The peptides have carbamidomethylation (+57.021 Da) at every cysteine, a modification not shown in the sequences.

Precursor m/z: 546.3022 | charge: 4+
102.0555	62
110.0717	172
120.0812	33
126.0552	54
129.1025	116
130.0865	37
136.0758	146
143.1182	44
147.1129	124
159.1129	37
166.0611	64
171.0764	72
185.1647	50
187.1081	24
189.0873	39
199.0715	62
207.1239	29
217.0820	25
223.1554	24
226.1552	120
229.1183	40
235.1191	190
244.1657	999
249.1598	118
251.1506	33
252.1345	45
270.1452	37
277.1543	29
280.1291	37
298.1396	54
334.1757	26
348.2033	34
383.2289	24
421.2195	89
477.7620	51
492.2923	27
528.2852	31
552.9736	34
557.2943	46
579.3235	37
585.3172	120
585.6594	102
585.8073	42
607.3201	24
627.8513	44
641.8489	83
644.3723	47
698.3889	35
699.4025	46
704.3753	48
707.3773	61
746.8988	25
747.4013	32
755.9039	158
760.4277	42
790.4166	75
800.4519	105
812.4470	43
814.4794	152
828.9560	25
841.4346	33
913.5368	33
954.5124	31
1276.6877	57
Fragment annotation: y1 +K (147.1129), y2 +P (244.1657), y7 (699.4025), y8 +T (800.4519), y9 +L (913.5368), y14²⁺ (760.4277), y15²⁺ +H (828.9560), y15³⁺ (552.9736), b2 +ES (217.0820), y1-H2O (129.1025), y1-NH3 (130.0865), y2-H2O (226.1552), b2-H2O (199.0715), b3-H2O (298.1396), b15-H2O²⁺ (790.4166), a1 (102.0555), a2 (189.0873), SV-CO internal (159.1129), SV internal (187.1081), PH-CO internal (207.1239), HL-CO internal (223.1554), Q[+0.9840]V internal (229.1183), PH internal (235.1191), HL internal (251.1506), LPH internal (348.2033), PHLQ[+0.9840]VQ internal (704.3753), imm. H (110.0717)
Leading candidate: ESVLPHLQ[+0.9840]VQHLTGGLIDPK
Match probability: 0.45
Runners-up: ESVLPHLQVQ[+0.9840]HLTGGLIDPK, probability 0.40
Positional isomers that this scan does not fully resolve.
Source protein: Envoplakin (EVPL, Q92817)
Location: 1929-1948
Species: Homo sapiens

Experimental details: Taxon: Homo sapiens. Conditions of this sample: material: saliva; clinical group: healthy; fraction: 5. The digesting enzyme was trypsin. Fragmentation type: HCD.